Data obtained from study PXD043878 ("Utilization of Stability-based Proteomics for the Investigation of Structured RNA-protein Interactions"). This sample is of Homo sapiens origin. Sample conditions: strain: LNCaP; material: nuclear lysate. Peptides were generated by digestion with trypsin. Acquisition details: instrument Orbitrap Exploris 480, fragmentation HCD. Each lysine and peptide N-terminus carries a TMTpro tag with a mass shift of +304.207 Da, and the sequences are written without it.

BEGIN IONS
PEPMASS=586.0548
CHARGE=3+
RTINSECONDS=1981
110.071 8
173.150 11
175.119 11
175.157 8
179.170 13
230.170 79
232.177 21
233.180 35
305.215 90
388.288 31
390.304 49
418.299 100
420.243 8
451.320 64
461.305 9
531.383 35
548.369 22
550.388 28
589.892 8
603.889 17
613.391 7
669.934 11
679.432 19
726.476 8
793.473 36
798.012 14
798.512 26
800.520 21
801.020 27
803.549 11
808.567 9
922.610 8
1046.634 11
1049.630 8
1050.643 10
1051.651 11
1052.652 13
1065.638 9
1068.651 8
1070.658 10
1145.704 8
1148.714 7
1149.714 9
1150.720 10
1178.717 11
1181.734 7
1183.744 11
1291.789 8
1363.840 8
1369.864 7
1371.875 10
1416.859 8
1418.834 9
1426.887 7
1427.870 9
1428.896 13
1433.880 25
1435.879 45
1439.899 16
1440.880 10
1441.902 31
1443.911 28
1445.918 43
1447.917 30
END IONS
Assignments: 305.215 -> tag ion, 390.304 -> a1, 418.299 -> b1, 451.320 -> y1, 531.383 -> b2, 550.388 -> y2, 603.889 -> b5++, 613.391 -> y5++, 669.934 -> y6++, 679.432 -> y3, 793.473 -> y4
Candidates:
  IIKNEVK: secure
Elemental formula: C62[13C]21H145N13[15N]6O20
Calculated monoisotopic mass: 1755.1440 Da
Error: -0.8 ppm
Backbone bonds with an ion: 6 of 6
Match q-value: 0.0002
From protein: Large ribosomal subunit protein eL14 (RPL14, P50914)
Residues: 122-128
Order not shown by the fragments: none